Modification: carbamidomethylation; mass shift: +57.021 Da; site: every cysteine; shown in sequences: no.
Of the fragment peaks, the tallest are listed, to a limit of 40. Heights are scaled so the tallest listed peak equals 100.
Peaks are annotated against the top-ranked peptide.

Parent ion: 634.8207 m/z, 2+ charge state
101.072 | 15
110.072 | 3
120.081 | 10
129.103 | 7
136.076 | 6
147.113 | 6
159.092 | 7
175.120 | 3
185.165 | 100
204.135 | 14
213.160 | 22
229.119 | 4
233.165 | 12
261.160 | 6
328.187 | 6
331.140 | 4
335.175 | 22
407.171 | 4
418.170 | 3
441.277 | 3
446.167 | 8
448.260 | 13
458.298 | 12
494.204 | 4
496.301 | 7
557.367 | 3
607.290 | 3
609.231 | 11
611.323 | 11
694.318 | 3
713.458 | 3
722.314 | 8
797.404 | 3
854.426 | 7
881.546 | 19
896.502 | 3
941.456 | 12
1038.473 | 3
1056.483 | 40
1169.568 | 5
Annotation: 147.113: y1, 204.135: y2, 335.175: y3, 448.260: y4, 611.323: y5, 797.404: y6, 854.426: y7, 941.456: y8, 1056.483: y9, 1169.568: y10, 213.160: b2, 328.187: b3, 129.103: y1-H2O, 1038.473: y9-H2O, 185.165: a2, 229.119: internal-ID, 331.140: internal-SGW, 407.171: internal-GWY, 446.167: internal-DSGW, 494.204: internal-SGWY, 136.076: imm(Y), 159.092: imm(W)
Peptide: VIDSGWYIMGK
Est. probability: 0.99
Elemental formula: C59H89N13O16S
Share of listed intensity explained: 70%
Backbone bonds with an ion: 10 of 10
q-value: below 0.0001
Source protein: Aminotransferase class V-fold PLP-dependent enzyme (GPY51_07080, A0A6L9JPI1)
Position in protein: 25-35
Protein's organism: Photorhabdus laumondii
Order taken from the database: none

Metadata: The biological material was derived from Photorhabdus laumondii. Proteins were proteolysed with trypsin. The instrument was Q Exactive.